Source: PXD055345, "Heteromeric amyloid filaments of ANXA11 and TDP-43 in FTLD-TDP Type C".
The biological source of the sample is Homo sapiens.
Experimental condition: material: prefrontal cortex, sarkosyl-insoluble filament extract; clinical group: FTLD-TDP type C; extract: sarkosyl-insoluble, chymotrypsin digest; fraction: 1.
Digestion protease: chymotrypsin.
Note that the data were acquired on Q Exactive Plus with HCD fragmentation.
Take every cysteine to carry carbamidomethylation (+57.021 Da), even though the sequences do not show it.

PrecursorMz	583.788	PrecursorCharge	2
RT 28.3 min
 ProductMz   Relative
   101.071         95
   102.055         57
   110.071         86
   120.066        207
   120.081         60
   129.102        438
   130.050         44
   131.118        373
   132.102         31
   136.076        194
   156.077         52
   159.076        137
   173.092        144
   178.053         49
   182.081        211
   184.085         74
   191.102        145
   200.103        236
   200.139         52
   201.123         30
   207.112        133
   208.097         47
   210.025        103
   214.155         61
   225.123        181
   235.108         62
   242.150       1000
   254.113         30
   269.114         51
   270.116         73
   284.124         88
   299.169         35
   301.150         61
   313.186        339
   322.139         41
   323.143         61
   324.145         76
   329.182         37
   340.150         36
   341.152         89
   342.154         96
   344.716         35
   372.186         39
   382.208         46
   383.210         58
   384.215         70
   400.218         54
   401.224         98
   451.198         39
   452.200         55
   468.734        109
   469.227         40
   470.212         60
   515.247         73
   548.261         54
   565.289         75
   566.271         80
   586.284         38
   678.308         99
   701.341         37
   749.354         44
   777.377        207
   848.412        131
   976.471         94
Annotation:
imm(Q) 101.071
y1-H2O 102.055
y1 120.066
imm(Y) 136.076
y2-H2O 173.092
y2 191.102
b2 200.139
internal-VAQ 299.169
y3-H2O 301.150
b3 329.182
y4-H2O 372.186
b4-H2O 382.208
b4 400.218
b5 515.247
b6 678.308
b7 777.377
b8 848.412
b9 976.471
Ranking:
- AKEADYVAQAT 99%
Explained intensity: 25%
Taxon: Homo sapiens
Order taken from the database: A1-K2